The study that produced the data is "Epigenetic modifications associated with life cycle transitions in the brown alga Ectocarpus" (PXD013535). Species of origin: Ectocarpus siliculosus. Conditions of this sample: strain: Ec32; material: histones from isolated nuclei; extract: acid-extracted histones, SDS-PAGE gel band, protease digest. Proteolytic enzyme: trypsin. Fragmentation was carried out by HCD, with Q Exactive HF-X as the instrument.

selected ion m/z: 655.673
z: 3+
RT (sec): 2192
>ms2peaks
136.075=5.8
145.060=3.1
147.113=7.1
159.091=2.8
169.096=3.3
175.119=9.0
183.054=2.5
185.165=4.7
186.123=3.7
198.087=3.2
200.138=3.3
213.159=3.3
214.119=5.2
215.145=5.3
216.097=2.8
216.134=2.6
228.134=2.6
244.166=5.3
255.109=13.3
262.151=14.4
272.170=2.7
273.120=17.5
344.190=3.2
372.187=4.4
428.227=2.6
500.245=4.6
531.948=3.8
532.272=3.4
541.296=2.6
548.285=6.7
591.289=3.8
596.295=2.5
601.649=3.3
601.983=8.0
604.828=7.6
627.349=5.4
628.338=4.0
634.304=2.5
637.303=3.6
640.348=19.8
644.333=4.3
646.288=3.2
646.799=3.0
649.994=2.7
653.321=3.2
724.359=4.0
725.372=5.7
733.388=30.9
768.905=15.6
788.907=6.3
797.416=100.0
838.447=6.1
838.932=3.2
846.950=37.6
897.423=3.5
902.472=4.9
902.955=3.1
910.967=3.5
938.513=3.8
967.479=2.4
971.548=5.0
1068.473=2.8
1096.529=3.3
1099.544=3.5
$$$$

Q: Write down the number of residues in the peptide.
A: Number of residues: 18.

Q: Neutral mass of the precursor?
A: 1963.997 Da, which is the difference m/z − 1.00728 multiplied by 3.

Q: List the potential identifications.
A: GSQVGAWALHQSRPVESR
Match confidence: 99%

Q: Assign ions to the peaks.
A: 175.119 [y1], 262.151 [y2], 548.285 [y9++], 604.828 [y10++], 640.348 [y11++], 733.388 [y12++], 768.905 [y13++], 797.416 [y14++], 846.950 [y15++], 145.060 [b2], 273.120 [b3], 372.187 [b4], 500.245 [b6], 788.907 [y14-NH3++], 838.447 [y15-NH3++], 902.472 [y16-NH3++], 255.109 [b3-H2O], 344.190 [a4], 649.994 [prec-NH3+++], 198.087 [SQ-H2O internal], 200.138 [QV-CO internal], 216.097 [SQ internal], 228.134 [QV internal], 159.091 [W immonium]

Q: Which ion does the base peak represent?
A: m/z 797.416 is labelled y14++, which refers to the last 14 residues (GAWALHQSRPVESR), charge 2+.

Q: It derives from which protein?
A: pyridoxal 5'-phosphate synthase (Esi_0207_0057, D7FQS6), residues 481 to 498.

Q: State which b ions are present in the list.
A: b2, b3, b4 and b6.

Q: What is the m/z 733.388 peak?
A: Ion y12++ is the peak at m/z 733.388: the last 12 residues (WALHQSRPVESR), charge 2+.